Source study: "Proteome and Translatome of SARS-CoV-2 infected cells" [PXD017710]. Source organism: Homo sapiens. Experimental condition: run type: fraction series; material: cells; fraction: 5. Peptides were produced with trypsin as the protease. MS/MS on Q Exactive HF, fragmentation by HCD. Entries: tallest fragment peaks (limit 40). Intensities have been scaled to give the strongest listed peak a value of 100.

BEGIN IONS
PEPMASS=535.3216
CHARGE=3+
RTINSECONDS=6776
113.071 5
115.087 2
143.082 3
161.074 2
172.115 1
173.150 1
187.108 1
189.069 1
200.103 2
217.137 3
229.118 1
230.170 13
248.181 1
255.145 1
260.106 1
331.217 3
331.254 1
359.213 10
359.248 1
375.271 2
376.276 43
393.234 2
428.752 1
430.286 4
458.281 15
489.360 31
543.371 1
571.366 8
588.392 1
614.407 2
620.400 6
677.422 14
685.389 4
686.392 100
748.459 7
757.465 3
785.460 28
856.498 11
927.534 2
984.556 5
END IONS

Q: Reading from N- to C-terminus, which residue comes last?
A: Lysine [K].

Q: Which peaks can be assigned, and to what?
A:
376.276	y1+ +K(+229.16)
489.360	y2+ +I
620.400	y3+ +M
677.422	y4+ +G
748.459	y5+ +A
359.213	b1+ +(+229.16)-E
458.281	b2+ +V
571.366	b3+ +L
686.392	b4+ +D
785.460	b5+ +V
856.498	b6+ +A
927.534	b7+ +A
984.556	b8+ +G
359.248	y1-NH3+
331.217	a1+
430.286	a2+
543.371	a3+
757.465	a5+
115.087	int. AA-CO
143.082	int. AA
161.074	int. GM-CO
189.069	int. GM
200.103	int. AAG
229.118	int. LD
260.106	int. AGM
230.170	intact tag

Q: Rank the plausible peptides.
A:
* (+229.16)-EVLDVAAGMIK(+229.16)	99%

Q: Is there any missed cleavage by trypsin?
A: There are none.

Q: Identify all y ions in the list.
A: y1, y2, y3, y4 and y5.

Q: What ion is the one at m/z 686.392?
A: The ion b4+ gives the peak at m/z 686.392; it corresponds to the first 4 residues (EVLD), charge 1+.